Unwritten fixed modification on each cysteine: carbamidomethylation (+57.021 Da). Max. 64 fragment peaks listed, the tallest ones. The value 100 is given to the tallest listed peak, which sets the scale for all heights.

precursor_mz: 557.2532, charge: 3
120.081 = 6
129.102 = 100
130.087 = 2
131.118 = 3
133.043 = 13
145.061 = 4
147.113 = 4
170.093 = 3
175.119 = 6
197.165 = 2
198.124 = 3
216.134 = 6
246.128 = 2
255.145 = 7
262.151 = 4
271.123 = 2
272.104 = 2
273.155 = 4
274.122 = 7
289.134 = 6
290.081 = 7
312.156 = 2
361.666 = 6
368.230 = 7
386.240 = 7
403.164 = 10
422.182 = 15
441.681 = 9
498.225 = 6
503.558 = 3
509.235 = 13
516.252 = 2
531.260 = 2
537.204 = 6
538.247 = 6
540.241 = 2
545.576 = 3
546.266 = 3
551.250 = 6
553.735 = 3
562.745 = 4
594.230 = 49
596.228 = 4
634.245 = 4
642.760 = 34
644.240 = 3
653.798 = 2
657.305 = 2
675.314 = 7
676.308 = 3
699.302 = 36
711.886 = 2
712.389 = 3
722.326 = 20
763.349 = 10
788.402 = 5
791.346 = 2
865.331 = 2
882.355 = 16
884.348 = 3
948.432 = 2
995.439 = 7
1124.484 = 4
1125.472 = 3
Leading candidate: GSKLCELCKGDCSR 0.99
Modified residues: only the fixed ones
Chemical formula: C64H112N22O24S3
Theoretical neutral mass: 1668.7382 Da
Explained intensity: 70%
Bonds covered: 13 of 13
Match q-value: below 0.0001
Observed mass: 1668.738 Da
Residues the ladder does not order: none
Assignments:
imm C(cam) 133.043
b2 145.061
y1 175.119
SK-H2O internal 198.124
SK internal 216.134
LC-CO internal 246.128
b3-H2O 255.145
y2 262.151
b3 273.155
LC internal 274.122
CK internal 289.134
CE internal 290.081
y6²⁺ 361.666
b4-H2O 368.230
b4 386.240
LCE internal 403.164
y3 422.182
y7²⁺ 441.681
y8²⁺ 498.225
y12³⁺ 509.235
LCEL internal 516.252
KLCE internal 531.260
y4 537.204
y13³⁺ 538.247
b5 546.266
parent-H2O³⁺ 551.250
y9-H2O²⁺ 553.735
y9²⁺ 562.745
y5 594.230
y10-NH3²⁺ 634.245
y10²⁺ 642.760
b6-H2O 657.305
b6 675.314
y11²⁺ 699.302
y6 722.326
y12²⁺ 763.349
b7 788.402
y7-NH3 865.331
y7 882.355
b8 948.432
y8 995.439
y9 1124.484

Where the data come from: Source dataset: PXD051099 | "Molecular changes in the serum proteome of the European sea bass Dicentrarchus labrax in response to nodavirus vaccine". Source organism: Dicentrarchus labrax. Sample conditions: material: blood serum. Digestion protease: trypsin. Measured on Orbitrap Exploris 480.